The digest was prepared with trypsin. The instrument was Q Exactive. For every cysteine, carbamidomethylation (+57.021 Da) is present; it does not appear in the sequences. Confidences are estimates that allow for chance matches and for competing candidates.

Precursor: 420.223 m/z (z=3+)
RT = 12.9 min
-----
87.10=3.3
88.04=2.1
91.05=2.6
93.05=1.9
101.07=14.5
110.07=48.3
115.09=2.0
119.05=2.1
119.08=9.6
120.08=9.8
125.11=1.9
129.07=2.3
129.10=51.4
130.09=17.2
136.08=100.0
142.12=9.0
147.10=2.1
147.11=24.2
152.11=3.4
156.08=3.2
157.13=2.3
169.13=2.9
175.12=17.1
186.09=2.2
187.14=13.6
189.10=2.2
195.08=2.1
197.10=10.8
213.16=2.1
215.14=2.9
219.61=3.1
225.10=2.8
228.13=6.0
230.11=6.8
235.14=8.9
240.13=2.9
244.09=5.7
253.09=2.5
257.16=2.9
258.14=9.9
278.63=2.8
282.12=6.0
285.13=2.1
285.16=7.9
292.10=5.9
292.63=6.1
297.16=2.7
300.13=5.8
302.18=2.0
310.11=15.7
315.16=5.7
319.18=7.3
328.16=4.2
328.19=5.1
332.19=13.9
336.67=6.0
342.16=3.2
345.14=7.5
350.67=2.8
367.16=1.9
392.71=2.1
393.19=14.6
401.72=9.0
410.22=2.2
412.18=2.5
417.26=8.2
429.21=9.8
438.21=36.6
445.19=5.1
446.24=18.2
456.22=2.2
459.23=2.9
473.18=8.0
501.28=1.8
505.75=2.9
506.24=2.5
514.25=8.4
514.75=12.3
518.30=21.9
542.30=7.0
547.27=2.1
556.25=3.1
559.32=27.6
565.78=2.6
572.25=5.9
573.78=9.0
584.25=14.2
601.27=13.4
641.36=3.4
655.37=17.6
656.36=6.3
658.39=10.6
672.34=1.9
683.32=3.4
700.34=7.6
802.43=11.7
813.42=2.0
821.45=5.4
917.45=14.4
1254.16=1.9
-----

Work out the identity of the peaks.
88.04: immonium D | 101.07: immonium Q | 110.07: immonium H | 129.10: y1-H2O | 130.09: y1-NH3 | 136.08: immonium Y | 147.11: y1 | 186.09: int. GQ | 213.16: int. VL | 219.61: b4^2 | 225.10: int. DH-CO | 228.13: int. LN | 253.09: int. DH | 257.16: y2-H2O | 258.14: y2-NH3 | 285.16: int. LNG | 292.63: b5-NH3^2 | 300.13: int. NGQ | 310.11: int. GDH | 315.16: y3-NH3 | 332.19: y3 | 342.16: b6-NH3^2 | 350.67: b6^2 | 410.22: a4 | 429.21: y4-NH3 | 438.21: b4 | 446.24: y4 | 473.18: int. GDHY | 542.30: y5-NH3 | 559.32: y5 | 565.78: y10^2 | 584.25: b5-NH3 | 601.27: b5 | 641.36: y6-NH3 | 658.39: y6 | 672.34: a6 | 683.32: b6-NH3 | 700.34: b6 | 813.42: b7 | 821.45: y7

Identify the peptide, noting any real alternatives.
KGDHYVLNGQK (0.99)

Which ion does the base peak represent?
m/z 136.08 is assigned as immonium Y, that is, the immonium ion of tyrosine.

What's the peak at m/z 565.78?
The identity of the m/z 565.78 peak is y10^2: the last 10 residues (GDHYVLNGQK), charge 2+.

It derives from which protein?
Medium-chain specific acyl-CoA dehydrogenase, mitochondrial (MEDL_58753, A0A8S3UN61), residues 187 to 197.

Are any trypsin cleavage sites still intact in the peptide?
1, C-terminal to K1.